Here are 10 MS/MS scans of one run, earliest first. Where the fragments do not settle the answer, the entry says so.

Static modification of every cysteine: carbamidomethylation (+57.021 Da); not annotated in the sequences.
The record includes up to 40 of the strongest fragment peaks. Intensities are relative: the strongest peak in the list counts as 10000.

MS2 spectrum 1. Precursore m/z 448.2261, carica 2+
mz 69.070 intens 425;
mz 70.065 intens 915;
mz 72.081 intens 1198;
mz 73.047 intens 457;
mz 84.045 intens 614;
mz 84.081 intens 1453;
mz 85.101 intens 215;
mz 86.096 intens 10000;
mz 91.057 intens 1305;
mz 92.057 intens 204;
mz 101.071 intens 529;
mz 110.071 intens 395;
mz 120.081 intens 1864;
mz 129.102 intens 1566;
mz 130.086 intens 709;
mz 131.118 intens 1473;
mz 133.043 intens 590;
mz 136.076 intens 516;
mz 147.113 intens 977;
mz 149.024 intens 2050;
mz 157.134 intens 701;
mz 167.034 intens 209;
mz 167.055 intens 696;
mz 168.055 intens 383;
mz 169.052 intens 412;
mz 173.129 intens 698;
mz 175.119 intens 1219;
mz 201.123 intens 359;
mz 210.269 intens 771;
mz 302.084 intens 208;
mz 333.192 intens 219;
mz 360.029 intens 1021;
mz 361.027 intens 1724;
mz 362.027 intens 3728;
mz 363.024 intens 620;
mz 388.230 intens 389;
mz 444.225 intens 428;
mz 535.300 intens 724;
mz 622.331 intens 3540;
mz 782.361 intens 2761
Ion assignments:
ion	m/z
y1+ +R	175.119
y3+ +NV	388.230
y4+ +F	535.300
y5+ +S	622.331
y6+ +C	782.361
immonium V	72.081
immonium L/I	86.096
immonium F	120.081
immonium C(cam)	133.043
Candidates:
#1 ICSFNVR (secure, 99%)
Theoretical neutral mass: 894.4382 Da
From protein: Deoxyribonuclease gamma (DNASE1L3, Q13609)
Taxon: Homo sapiens

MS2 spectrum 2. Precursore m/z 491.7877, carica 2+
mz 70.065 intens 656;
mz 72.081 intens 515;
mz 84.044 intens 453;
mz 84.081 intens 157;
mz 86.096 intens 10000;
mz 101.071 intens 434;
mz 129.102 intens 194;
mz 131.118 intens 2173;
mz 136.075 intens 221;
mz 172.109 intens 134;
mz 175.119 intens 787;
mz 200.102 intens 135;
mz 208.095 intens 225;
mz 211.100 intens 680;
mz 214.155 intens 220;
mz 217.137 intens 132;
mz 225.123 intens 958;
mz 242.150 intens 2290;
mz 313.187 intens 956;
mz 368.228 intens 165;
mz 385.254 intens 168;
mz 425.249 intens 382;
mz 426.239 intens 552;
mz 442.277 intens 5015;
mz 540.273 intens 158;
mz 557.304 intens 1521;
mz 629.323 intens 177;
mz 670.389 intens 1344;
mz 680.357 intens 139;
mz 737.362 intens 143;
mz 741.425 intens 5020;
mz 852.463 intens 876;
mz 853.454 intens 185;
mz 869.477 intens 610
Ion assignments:
ion	m/z
y1+ +R	175.119
y5+	557.304
y6+ +L	670.389
y7+ +A	741.425
b2+ +QL	242.150
b3+ +A	313.187
y5-NH3+	540.273
b2-NH3+	225.123
a1+	101.071
a2+	214.155
immonium P	70.065
immonium V	72.081
immonium E-H2O	84.044
immonium L/I	86.096
Candidates:
#1 QLALPVEGR (uncertain, 40%)
#2 QLLAPVEGR (outside chance, 30%)
Two adjacent residues could be the other way round.

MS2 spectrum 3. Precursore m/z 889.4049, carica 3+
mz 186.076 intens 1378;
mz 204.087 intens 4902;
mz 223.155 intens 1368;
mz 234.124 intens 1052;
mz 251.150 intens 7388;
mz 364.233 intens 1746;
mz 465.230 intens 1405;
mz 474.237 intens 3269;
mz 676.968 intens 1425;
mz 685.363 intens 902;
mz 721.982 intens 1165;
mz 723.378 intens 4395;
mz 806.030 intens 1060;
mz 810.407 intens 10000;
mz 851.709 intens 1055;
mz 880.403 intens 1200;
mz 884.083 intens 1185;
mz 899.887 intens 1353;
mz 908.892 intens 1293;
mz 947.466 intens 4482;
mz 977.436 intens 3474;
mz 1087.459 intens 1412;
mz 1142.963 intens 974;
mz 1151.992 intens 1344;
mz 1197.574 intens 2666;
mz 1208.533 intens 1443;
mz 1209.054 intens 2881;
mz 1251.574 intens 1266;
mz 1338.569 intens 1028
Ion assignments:
ion	m/z
y7+	723.378
y8+ +S	810.407
y9+ +H	947.466
y9++	474.237
y11+ +SY	1197.574
y18++	908.892
y19++ +H	977.436
y21++ +GY	1087.459
y22++ +E	1151.992
y23++ +L	1208.533
y24+++ +H	851.709
b2+ +LH	251.150
b3+ +L	364.233
b12+	1251.574
y9-H2O++	465.230
y18-H2O++	899.887
a2+	223.155
Candidates:
#1 LHLEGYHGTAGDSMSYHSGSVFSAR (probable, 90%)
Theoretical neutral mass: 2665.1979 Da
From protein: Tenascin-X (TNXB, P22105)
Taxon: Homo sapiens

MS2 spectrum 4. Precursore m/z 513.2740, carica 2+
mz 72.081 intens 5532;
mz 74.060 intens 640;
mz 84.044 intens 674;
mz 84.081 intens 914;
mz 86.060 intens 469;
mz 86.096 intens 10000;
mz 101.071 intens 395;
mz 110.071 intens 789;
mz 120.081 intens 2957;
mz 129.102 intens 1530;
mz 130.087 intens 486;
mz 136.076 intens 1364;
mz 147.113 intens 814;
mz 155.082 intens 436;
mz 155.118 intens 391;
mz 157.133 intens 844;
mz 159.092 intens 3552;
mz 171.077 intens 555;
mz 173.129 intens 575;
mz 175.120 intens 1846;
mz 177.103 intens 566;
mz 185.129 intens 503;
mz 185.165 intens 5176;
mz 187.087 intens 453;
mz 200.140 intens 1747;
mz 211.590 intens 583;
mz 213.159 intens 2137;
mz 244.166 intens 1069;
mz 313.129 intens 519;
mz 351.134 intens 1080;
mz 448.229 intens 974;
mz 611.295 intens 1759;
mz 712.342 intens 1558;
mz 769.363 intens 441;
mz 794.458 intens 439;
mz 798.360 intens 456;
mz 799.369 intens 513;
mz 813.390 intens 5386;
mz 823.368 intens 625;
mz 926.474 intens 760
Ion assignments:
ion	m/z
y1+ +R	175.120
y3+ +SW	448.229
y4+ +Y	611.295
y5+ +T	712.342
y6+ +T	813.390
y7+ +L	926.474
b2+ +VL	213.159
a2+	185.165
immonium V	72.081
immonium T	74.060
immonium L/I	86.096
immonium Y	136.076
immonium W	159.092
Candidates:
#1 VLTTYSWR (secure, 99%)
Theoretical neutral mass: 1024.5342 Da
From protein: Matrix metalloproteinase-23 (MMP23B, O75900)
Taxon: Homo sapiens

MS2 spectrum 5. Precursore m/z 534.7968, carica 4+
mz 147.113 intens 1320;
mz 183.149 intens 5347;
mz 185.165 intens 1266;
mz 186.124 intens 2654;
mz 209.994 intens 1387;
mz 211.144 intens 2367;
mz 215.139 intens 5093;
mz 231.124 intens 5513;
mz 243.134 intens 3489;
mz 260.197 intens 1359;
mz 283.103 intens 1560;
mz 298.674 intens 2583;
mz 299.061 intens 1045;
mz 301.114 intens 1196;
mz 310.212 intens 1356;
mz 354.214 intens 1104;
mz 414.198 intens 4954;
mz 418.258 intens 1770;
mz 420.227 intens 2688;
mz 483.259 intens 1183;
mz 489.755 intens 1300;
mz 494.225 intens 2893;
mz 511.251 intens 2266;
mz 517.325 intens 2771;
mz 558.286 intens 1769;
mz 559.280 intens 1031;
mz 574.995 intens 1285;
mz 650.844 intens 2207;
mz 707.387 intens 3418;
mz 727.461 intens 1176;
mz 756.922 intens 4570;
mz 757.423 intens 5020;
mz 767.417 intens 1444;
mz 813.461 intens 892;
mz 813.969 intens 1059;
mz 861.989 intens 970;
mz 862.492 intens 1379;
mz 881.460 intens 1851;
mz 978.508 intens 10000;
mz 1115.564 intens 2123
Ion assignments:
ion	m/z
y1+ +K	147.113
y2+ +L	260.197
y3+ +C	420.227
y6+ +SFI	767.417
y7+ +N	881.460
y8+ +P	978.508
y8++	489.755
y9+ +H	1115.564
y9++	558.286
y11++ +GK	650.844
y12++ +L	707.387
y13++ +V	756.922
y14++ +I	813.461
y15++ +P	861.989
y15+++	574.995
b2+ +LE	243.134
b4+ +GN	414.198
b5+ +P	511.251
b5-NH3+	494.225
a2+	215.139
a5+	483.259
internal-PI-CO	183.149
internal-GK	186.124
internal-PI	211.144
internal-EGN-H2O	283.103
internal-EGN	301.114
internal-PIV	310.212
y13++ iso1	757.423
y14++ iso1	813.969
y15++ iso1	862.492
Candidates:
#1 LEGNPIVLGKHPNSFICLK (secure, 99%)
Theoretical neutral mass: 2135.1561 Da
From protein: Mimecan (OGN, P20774)
Taxon: Homo sapiens

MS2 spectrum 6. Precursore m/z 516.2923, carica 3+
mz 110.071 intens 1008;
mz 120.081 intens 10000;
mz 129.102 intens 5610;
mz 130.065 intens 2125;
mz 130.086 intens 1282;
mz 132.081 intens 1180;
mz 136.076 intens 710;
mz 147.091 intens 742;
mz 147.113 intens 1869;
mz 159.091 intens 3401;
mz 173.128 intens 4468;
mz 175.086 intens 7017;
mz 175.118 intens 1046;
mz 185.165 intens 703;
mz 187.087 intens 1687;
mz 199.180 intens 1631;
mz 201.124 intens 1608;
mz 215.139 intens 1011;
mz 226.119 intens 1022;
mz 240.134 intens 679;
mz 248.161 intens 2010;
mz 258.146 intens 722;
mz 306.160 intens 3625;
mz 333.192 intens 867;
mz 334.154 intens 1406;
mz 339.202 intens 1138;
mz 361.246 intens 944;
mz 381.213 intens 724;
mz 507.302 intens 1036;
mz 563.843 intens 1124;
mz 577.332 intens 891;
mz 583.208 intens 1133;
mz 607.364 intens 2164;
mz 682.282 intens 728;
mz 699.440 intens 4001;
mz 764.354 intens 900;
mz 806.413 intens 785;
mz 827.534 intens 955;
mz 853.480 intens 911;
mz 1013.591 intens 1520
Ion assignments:
ion	m/z
y1+ +K	147.113
y2+ +T	248.161
y3+ +L	361.246
y6+ +PQI	699.440
y7+ +K	827.534
y9+ +GE	1013.591
y9++	507.302
y10++ +L	563.843
y11++ +S	607.364
b2+ +FW	334.154
y1-H2O+	129.102
y1-NH3+	130.086
a2+	306.160
internal-SL-CO	173.128
internal-SL	201.124
internal-LT	215.139
internal-PQ	226.119
internal-EK-H2O	240.134
internal-EK	258.146
internal-PQI	339.202
immonium F	120.081
immonium W	159.091
Candidates:
#1 FWSLGEKPQILTK (secure, 99%)
Theoretical neutral mass: 1545.8555 Da
From protein: Matrix-remodeling-associated protein 5 (MXRA5, Q9NR99)
Taxon: Homo sapiens

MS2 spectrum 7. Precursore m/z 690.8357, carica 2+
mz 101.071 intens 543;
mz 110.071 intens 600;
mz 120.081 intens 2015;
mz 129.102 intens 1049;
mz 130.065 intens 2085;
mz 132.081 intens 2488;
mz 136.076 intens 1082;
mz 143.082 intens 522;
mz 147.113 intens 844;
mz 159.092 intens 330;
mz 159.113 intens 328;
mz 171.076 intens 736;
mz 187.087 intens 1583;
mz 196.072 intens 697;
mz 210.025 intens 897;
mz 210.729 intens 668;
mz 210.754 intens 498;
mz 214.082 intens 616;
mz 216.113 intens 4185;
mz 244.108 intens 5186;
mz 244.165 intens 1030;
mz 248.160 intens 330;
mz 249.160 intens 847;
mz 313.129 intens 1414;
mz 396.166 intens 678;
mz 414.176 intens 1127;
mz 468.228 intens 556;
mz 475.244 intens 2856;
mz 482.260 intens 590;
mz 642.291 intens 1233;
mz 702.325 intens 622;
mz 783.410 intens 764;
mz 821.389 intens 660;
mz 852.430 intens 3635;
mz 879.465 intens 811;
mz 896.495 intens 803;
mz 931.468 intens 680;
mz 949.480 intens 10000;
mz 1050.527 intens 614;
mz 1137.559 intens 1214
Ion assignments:
ion	m/z
y1+ +K	147.113
y2+ +T	248.160
y4+ +SF	482.260
y5+ +C	642.291
y7+ +PI	852.430
y8+ +P	949.480
y8++	475.244
y9+ +T	1050.527
y10+ +S	1137.559
b2+ +GW	244.108
y1-H2O+	129.102
y8-H2O+	931.468
b3-H2O+	313.129
b4-H2O+	414.176
a2+	216.113
internal-PPIC	468.228
internal-PPICSF	702.325
immonium F	120.081
immonium W	159.092
Candidates:
#1 GWSTPPICSFTK (secure, 99%)
Theoretical neutral mass: 1379.6544 Da
From protein: Complement factor H-related protein 5 (CFHR5, Q9BXR6)
Taxon: Homo sapiens

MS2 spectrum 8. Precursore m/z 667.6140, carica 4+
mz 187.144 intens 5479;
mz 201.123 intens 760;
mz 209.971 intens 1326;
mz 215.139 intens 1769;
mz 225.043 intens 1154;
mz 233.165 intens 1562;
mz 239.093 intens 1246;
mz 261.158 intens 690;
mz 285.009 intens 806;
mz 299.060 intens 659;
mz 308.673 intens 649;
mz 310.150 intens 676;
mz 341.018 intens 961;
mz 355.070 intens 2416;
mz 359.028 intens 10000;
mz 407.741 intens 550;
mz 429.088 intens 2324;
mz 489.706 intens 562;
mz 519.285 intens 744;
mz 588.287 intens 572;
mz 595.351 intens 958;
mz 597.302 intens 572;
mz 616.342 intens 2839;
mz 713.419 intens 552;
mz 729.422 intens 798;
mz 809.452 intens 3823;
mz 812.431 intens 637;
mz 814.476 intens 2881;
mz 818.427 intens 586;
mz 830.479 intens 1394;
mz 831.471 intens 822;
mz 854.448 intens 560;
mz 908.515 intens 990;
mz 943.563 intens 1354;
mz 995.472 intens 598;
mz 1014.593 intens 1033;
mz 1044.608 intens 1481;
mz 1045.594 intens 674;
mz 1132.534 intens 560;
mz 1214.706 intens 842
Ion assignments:
ion	m/z
y5+	519.285
y6+ +P	616.342
y6++	308.673
y7+ +L	729.422
y8+ +T	830.479
y9+ +L	943.563
y10+ +T	1044.608
y22+++	818.427
b2+ +TL	215.139
b14++	812.431
b15-NH3++	854.448
a2+	187.144
Candidates:
#1 TLLAEHHITNLGWHTLTLPSSGLR (probable, 90%)
Theoretical neutral mass: 2666.4293 Da
From protein: Inhibin beta E chain (INHBE, P58166)
Taxon: Homo sapiens

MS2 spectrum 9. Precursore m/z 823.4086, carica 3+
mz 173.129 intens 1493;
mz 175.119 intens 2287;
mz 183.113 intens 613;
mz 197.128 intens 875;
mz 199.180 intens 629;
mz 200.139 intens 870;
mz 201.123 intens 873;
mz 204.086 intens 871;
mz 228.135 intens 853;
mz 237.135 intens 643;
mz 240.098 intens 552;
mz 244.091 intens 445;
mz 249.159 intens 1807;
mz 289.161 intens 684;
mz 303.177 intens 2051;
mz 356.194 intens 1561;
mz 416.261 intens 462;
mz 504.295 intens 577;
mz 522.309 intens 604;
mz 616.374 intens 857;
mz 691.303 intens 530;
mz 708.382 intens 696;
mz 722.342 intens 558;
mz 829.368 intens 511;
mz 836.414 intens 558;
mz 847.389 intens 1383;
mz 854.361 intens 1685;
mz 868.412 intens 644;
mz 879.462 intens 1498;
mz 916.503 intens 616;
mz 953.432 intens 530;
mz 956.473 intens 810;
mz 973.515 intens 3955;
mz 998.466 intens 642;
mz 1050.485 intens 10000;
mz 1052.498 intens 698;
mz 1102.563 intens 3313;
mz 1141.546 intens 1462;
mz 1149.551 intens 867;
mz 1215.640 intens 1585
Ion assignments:
ion	m/z
y1+ +R	175.119
y2+ +Q	303.177
y3+ +I	416.261
y5+ +TV	616.374
y8+ +GGW	916.503
y9+ +G	973.515
y10+ +E	1102.563
y11+ +L	1215.640
b2+ +HV	237.135
b5+ +VSV	522.309
b6+ +W	708.382
b7+ +C	868.412
b5-H2O+	504.295
internal-EGG	244.091
Candidates:
#1 HVVSVWCEQQLEGGGWTVIQR (secure, 99%)
Theoretical neutral mass: 2467.2067 Da
From protein: Angiopoietin-related protein 6 (ANGPTL6, Q8NI99)
Taxon: Homo sapiens

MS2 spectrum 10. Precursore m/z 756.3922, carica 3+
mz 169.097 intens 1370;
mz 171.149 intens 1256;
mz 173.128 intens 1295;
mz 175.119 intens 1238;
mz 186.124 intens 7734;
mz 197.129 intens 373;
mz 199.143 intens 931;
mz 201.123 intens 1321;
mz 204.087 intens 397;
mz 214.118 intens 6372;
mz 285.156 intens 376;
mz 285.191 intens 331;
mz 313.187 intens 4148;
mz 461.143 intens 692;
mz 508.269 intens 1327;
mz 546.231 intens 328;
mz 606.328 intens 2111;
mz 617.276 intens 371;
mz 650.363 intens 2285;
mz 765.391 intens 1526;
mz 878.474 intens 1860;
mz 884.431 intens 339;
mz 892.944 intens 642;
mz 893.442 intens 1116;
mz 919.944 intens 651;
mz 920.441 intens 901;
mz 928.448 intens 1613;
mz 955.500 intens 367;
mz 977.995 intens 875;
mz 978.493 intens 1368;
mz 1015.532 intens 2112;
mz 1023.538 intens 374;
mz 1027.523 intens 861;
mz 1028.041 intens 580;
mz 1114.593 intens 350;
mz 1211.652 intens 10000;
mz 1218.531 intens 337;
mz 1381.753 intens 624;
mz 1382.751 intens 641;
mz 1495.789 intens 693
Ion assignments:
ion	m/z
y1+ +R	175.119
y5+	650.363
y6+ +D	765.391
y7+ +L	878.474
y8+ +H	1015.532
y8++	508.269
y9+ +V	1114.593
y10+ +P	1211.652
y10++	606.328
y12+ +GL	1381.753
y13+ +N	1495.789
y15++ +CE	892.944
y16++ +A	928.448
y17++ +V	977.995
y18++ +V	1027.523
b2+ +NV	214.118
b3+ +V	313.187
y15-NH3++	884.431
y16-NH3++	919.944
a2+	186.124
a3+	285.191
internal-VV-CO	171.149
internal-SI-CO	173.128
internal-PV	197.129
internal-VV	199.143
internal-SI	201.123
internal-NGL	285.156
internal-CENG	461.143
y15++ iso1	893.442
y16-NH3++ iso1	920.441
y17++ iso1	978.493
y12+ iso1	1382.751
Candidates:
#1 NVVVACENGLPVHLDQSIFR (secure, 99%)
Theoretical neutral mass: 2266.1528 Da
From protein: Angiogenin (ANG, P03950)
Taxon: Homo sapiens

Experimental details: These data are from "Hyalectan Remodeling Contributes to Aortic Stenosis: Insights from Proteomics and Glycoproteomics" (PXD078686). Sample from Homo sapiens. The sample: material: aortic valve leaflet; extract: 4 M guanidine hydrochloride extract (core matrisome), deglycosylated. Proteolysis was carried out with trypsin. Precursors were fragmented using HCD; instrument: Q Exactive HF.